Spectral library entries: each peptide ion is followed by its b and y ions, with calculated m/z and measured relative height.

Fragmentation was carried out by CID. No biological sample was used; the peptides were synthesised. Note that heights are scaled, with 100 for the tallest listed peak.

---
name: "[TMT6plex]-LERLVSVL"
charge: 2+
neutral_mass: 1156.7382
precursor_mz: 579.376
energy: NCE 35
mz_array: [513.829,464.295,420.779,686.456,472.297,815.499,927.582,371.245,840.550,343.254,628.398,1026.651,231.170,741.482,318.202,530.355]
intensity_array: [100.0,77.0,23.0,20.0,19.0,14.0,13.0,12.0,9.0,8.0,6.0,5.0,4.0,4.0,1.0,1.0]
ann: ["b7^2","b6^2","b5^2","y6","b2","y7","b6","b4^2","b5","b1","b3","b7","y2","b4","y3","y5"]

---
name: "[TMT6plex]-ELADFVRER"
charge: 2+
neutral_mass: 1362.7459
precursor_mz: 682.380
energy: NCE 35
mz_array: [658.361,706.399,1189.641,595.324,359.213,530.803,472.297,543.334,1005.548,503.277,1060.599,805.429,904.498,821.426,892.464,304.162,559.331,353.703,460.263]
intensity_array: [100.0,56.5,34.8,26.1,14.5,11.6,10.1,10.1,10.1,8.7,7.2,5.8,5.8,4.3,4.3,2.9,2.9,1.4,1.4]
ann: ["b4","y5","b8","b8^2","b1","b7^2","b2","b3","y8","y8^2","b7","b5","b6","y6","y7","y2","y4","y5^2","y3"]

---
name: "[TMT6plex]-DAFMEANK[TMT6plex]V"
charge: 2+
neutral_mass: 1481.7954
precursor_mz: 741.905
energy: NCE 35
mz_array: [683.365,660.424,823.386,920.507,1138.613,345.197,563.303,1067.576,789.467,694.343,416.234,589.387,894.423,475.344,1008.466]
intensity_array: [100.0,76.0,66.0,59.0,58.0,53.0,53.0,44.0,42.0,41.0,35.0,29.0,22.0,19.0,19.0]
ann: ["b8^2","y4","b5","y6","y8","b1","b3","y7","y5","b4","b2","y3","b6","y2","b7"]

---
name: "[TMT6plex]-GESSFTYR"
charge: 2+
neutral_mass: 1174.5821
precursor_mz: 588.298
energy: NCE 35
mz_array: [838.414,737.367,760.362,1001.478,416.234,503.266,175.119,338.182,889.405,673.330,287.192,439.230,590.298,293.653]
intensity_array: [100.0,63.9,62.5,50.0,43.1,19.4,15.3,12.5,11.1,9.7,8.3,8.3,8.3,2.8]
ann: ["b6","b5","y6","b7","b2","b3","y1","y2","y7","y5","b1","y3","b4","y4^2"]

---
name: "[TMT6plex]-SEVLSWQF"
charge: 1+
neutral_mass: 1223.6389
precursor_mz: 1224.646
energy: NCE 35
mz_array: [1059.567,745.429,658.397,545.313,931.509,446.245]
intensity_array: [100.0,61.0,59.0,41.0,33.0,26.0]
ann: ["b7","b5","b4","b3","b6","b2"]

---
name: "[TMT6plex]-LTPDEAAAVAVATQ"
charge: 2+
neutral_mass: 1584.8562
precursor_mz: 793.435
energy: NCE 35
mz_array: [1097.604,1267.710,1168.641,489.267,1338.747,998.536,319.161,418.230,927.498,248.124,588.335,343.254,856.461,444.302,659.372,1439.794,656.382,730.409,1142.569,1243.616]
intensity_array: [100.0,75.6,46.7,33.3,28.9,24.4,13.3,11.1,11.1,8.9,8.9,6.7,6.7,4.4,4.4,4.4,2.2,2.2,2.2,2.2]
ann: ["b9","b11","b10","y5","b12","b8","y3","y4","b7","y2","y6","b1","b6","b2","y7","b13","b4","y8","y12","y13"]

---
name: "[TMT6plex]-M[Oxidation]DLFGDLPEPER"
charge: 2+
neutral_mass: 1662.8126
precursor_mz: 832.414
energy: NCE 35
mz_array: [740.394,924.433,1172.595,401.214,428.214,1263.613,627.310,492.233,1037.517,1059.510,1287.622,752.385,912.442,605.317,809.406,1489.708,377.206,530.257]
intensity_array: [100.0,50.0,16.0,13.0,11.0,9.0,7.0,6.0,6.0,5.0,4.0,3.0,3.0,2.0,2.0,2.0,1.0,1.0]
ann: ["y6","b6","y10","y3","y7^2","b9","y5","b2","b7","y9","y11","b4","y8","b3","b5","b11","b1","y4"]

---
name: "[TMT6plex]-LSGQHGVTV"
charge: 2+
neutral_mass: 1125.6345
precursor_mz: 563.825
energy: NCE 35
mz_array: [405.227,454.761,505.285,376.716,615.366,752.425,512.283,219.134,487.308,908.515,809.447]
intensity_array: [100.0,88.0,41.0,15.0,15.0,12.0,5.0,3.0,3.0,3.0,2.0]
ann: ["b6^2","b7^2","b8^2","b5^2","b4","b5","y5","y2","b3","b7","b6"]

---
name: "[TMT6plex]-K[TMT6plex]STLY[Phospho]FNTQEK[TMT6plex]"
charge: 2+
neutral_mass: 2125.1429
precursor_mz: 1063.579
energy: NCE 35
mz_array: [587.428,1539.729,376.276,995.536,1750.882,888.592,734.425,674.460,1452.697,633.377,1238.566,775.508,505.318,848.468,1351.650,1131.622,1392.733,1621.839,1493.781,696.870,875.945,1278.690,639.849,747.394,726.852]
intensity_array: [100.0,58.0,41.0,40.0,35.0,31.0,28.0,27.0,27.0,25.0,25.0,24.0,23.0,22.0,16.0,14.0,12.0,12.0,8.0,6.0,6.0,6.0,2.0,2.0,1.0]
ann: ["b1","y10","y1","y6","b10","b4","y4","b2","y9","y3","y7","b3","y2","y5","y8","b5","b7","b9","b8","b7^2","b10^2","b6","b6^2","b8^2","y9^2"]

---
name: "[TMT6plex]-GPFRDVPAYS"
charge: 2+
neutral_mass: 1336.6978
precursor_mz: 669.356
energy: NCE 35
mz_array: [616.835,401.724,535.303,802.441,901.509,536.271,651.298,437.203,451.258,499.785,1069.599,1051.521,269.113,287.192,477.738,531.313,687.414,807.400,384.244,404.203,954.468]
intensity_array: [100.0,56.0,53.0,34.0,22.0,20.0,20.0,16.0,15.0,15.0,14.0,9.0,7.0,5.0,5.0,3.0,2.0,2.0,1.0,1.0,1.0]
ann: ["b9^2","b5^2","b8^2","b5","b6","y5","y6","y4","b6^2","b7^2","b8","y9","y2","b1","y8^2","b3","b4","y7","b2","y7^2","y8"]

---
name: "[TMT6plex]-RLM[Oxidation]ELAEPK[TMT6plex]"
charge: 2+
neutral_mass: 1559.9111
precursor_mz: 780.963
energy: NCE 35
mz_array: [473.328,1088.597,376.276,786.492,386.271,602.371,673.408,775.433,646.391,959.555,593.329,888.517,915.535,1175.654,1185.650,499.355,1062.570]
intensity_array: [100.0,51.0,7.0,7.0,6.0,6.0,5.0,4.0,3.0,3.0,2.0,2.0,2.0,2.0,2.0,1.0,1.0]
ann: ["y2","b7","y1","y5","b1","y3","y4","b4","b3","b6","b8^2","b5","y6","y8","b8","b2","y7"]

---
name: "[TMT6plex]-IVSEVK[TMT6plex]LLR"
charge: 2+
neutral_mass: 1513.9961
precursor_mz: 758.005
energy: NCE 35
mz_array: [1172.756,670.950,1073.688,343.254,658.397,857.613,614.407,1340.892,442.323,557.865,529.355,1227.808,986.656,1114.724,586.882,401.287,429.310,537.348,288.203,493.832]
intensity_array: [100.0,67.0,66.0,46.0,46.0,46.0,41.0,37.0,28.0,21.0,15.0,15.0,14.0,11.0,10.0,5.0,5.0,5.0,3.0,1.0]
ann: ["y8","b8^2","y7","b1","b4","y5","b7^2","b8","b2","b6^2","b3","b7","y6","b6","y8^2","y3","y5^2","y7^2","y2","y6^2"]